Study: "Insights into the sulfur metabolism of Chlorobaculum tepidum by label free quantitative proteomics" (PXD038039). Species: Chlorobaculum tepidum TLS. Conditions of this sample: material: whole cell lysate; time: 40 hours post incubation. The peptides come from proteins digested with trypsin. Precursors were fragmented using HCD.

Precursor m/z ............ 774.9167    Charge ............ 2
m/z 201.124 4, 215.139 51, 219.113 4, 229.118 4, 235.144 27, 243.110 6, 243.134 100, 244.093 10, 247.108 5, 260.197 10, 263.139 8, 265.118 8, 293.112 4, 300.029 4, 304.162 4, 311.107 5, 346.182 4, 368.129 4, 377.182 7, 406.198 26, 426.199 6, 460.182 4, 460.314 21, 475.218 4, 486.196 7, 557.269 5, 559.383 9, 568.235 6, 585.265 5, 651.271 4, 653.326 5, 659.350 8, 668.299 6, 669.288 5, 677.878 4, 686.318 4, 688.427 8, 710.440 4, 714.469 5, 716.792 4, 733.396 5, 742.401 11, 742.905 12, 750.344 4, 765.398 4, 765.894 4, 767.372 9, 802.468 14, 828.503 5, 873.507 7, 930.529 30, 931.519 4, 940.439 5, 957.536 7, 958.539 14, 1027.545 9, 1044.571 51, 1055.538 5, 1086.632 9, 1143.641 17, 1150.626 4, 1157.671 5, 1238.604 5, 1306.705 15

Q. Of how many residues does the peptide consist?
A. Residues: 14.

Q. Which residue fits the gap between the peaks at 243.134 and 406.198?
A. The difference is 163.064, which corresponds to tyrosine (Y), residue mass 163.063.

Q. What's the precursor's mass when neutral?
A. 1547.819 Da, found by subtracting 1.00728 from the m/z and multiplying the difference by 2.

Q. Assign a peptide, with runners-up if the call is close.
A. IEYVNGANEVTVLK, very high, 99%

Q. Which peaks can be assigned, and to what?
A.
internal VT 201.12
a2 215.14
internal EV 229.12
internal YV-CO 235.14
internal NGA 243.11
b2 243.13
internal NE 244.09
y2 260.20
internal YV 263.14
internal EY-CO 265.12
internal EY 293.11
internal YVN 377.18
b3 406.20
y4 460.31
y5 559.38
y6 688.43
y7 802.47
y8 873.51
y9 930.53
y10-NH3 1027.55
y10 1044.57
y11 1143.64
y12 1306.71

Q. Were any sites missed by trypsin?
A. No.